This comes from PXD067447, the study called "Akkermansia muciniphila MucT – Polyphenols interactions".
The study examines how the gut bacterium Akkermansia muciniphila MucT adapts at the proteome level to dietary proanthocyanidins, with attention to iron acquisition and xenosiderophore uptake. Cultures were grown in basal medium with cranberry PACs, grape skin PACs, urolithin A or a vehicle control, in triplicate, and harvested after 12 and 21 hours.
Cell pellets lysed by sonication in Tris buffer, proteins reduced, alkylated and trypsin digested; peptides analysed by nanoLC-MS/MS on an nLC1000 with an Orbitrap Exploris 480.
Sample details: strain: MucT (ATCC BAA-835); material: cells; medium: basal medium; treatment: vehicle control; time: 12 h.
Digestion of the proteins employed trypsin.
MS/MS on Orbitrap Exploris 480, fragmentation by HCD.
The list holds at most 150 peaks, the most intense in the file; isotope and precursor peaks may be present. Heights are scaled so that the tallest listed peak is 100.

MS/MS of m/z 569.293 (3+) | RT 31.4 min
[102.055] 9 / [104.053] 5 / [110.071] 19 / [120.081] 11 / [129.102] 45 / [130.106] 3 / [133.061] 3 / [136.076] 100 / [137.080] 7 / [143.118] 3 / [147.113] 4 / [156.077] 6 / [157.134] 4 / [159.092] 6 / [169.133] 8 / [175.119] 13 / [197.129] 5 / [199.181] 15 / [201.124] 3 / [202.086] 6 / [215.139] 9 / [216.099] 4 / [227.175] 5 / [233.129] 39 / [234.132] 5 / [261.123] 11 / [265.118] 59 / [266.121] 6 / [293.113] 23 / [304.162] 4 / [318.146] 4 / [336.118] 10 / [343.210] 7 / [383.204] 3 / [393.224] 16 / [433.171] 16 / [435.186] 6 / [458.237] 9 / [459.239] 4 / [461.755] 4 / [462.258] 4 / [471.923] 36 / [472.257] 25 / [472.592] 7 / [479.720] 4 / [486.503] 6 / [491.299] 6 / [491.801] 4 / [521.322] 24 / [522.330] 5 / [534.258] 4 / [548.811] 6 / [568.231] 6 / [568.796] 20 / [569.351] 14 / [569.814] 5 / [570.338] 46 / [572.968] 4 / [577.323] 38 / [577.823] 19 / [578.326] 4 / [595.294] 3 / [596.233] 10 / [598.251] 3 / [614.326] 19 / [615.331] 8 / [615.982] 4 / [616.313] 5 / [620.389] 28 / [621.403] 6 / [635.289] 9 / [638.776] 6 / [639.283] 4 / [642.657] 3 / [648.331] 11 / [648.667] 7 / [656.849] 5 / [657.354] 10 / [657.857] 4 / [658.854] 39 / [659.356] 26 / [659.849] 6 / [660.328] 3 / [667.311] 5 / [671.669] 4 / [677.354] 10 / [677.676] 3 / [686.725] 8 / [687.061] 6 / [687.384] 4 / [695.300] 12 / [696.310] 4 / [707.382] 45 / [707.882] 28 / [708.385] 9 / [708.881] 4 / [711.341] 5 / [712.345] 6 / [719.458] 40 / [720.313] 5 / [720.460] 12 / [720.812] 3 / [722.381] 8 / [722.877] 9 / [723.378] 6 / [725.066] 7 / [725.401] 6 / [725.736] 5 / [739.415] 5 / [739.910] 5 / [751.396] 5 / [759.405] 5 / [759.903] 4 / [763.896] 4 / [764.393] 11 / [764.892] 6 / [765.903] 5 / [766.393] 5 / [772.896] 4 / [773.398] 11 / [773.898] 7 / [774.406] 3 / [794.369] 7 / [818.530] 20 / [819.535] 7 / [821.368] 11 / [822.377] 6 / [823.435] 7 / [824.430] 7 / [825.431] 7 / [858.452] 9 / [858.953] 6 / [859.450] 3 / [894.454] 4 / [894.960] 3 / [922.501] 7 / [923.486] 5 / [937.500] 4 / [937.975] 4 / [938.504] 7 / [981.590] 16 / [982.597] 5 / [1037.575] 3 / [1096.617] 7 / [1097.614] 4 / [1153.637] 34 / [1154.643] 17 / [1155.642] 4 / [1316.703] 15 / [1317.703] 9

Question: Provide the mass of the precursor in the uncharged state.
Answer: Applying (m/z − 1.00728) × 3 yields 1704.857 Da.

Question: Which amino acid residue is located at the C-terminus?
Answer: R, arginine.

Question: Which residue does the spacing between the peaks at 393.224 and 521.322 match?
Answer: Subtraction gives 128.098, which matches the residue mass of lysine (K) (128.095).

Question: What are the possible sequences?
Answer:
1) YEPYGDYVVVKFAR, 99%

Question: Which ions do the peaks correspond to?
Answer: 175.119 -> y1; 393.224 -> y3; 521.322 -> y4; 620.389 -> y5; 719.458 -> y6; 818.530 -> y7; 981.590 -> y8; 491.299 -> y8²⁺; 1096.617 -> y9; 548.811 -> y9²⁺; 1153.637 -> y10; 577.323 -> y10²⁺; 1316.703 -> y11; 658.854 -> y11²⁺; 707.382 -> y12²⁺; 471.923 -> y12³⁺; 293.113 -> b2; 265.118 -> a2; 233.129 -> int PY-CO; 261.123 -> int PY; 318.146 -> int PYG; 336.118 -> int YGD; 433.171 -> int PYGD; 435.186 -> int GDYV; 596.233 -> int PYGDY; 695.300 -> int PYGDYV; 102.055 -> immonium E; 120.081 -> immonium F; 136.076 -> immonium Y; 137.080 -> immonium Y 13C; 234.132 -> int PY-CO 13C; 266.121 -> a2 13C; 472.257 -> y12³⁺ 13C; 472.592 -> y12³⁺ 13C2; 491.801 -> y8²⁺ 13C; 522.330 -> y4 13C; 577.823 -> y10²⁺ 13C; 578.326 -> y10²⁺ 13C2; 659.356 -> y11²⁺ 13C; 696.310 -> int PYGDYV 13C; 707.882 -> y12²⁺ 13C; 708.385 -> y12²⁺ 13C2; 708.881 -> y12²⁺ 13C3; 720.460 -> y6 13C; 819.535 -> y7 13C; 982.597 -> y8 13C; 1097.614 -> y9 13C; 1154.643 -> y10 13C; 1155.642 -> y10 13C2; 1317.703 -> y11 13C